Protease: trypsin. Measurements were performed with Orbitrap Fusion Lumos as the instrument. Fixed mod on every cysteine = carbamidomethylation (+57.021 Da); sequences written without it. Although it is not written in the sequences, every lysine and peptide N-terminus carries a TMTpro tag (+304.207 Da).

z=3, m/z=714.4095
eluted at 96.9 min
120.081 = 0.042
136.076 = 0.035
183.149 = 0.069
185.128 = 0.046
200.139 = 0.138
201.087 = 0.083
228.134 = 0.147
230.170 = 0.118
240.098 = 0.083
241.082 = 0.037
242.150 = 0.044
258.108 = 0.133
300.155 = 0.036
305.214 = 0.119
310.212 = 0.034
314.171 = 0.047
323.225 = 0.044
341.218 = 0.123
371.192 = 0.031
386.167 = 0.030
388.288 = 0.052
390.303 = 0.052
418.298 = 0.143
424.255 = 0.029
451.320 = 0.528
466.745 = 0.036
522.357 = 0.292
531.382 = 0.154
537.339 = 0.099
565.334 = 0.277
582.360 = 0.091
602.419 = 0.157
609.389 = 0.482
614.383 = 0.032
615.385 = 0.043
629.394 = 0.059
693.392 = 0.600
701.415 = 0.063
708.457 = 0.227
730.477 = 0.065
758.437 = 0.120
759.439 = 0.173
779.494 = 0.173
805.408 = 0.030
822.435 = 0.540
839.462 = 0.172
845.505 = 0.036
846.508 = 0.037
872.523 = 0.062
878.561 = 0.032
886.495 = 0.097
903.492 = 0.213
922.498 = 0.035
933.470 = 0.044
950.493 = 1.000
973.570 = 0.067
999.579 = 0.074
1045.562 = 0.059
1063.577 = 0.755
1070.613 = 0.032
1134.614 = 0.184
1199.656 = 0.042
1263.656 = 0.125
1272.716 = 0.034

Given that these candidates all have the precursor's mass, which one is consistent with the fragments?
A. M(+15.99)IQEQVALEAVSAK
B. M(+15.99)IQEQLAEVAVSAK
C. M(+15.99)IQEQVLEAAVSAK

B, which is M(+15.99)IQEQLAEVAVSAK.

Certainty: 0.98
Fragment annotation: y1 (451.32) | y2 (522.36) | y3 (609.39) | y4 (708.46) | y5 (779.49) | y6 (878.56) | b2 (565.33) | b3 (693.39) | b4 (822.44) | b5 (950.49) | b6 (1063.58) | b7 (1134.61) | b8 (1263.66) | b3-CH4SO (629.39) | b4-CH4SO (758.44) | b4-NH3 (805.41) | b5-CH4SO (886.50) | b5-NH3 (933.47) | b6-CH4SO (999.58) | b6-H2O (1045.56) | b7-CH4SO (1070.61) | b8-CH4SO (1199.66) | a1 (424.26) | a2 (537.34) | a5 (922.50) | int. LA (185.13) | int. AE (201.09) | int. QE-H2O (240.10) | int. IQ (242.15) | int. QE (258.11) | int. AEV (300.16) | int. LAE (314.17) | int. IQE (371.19) | int. QEQ (386.17) | tag ion (305.21)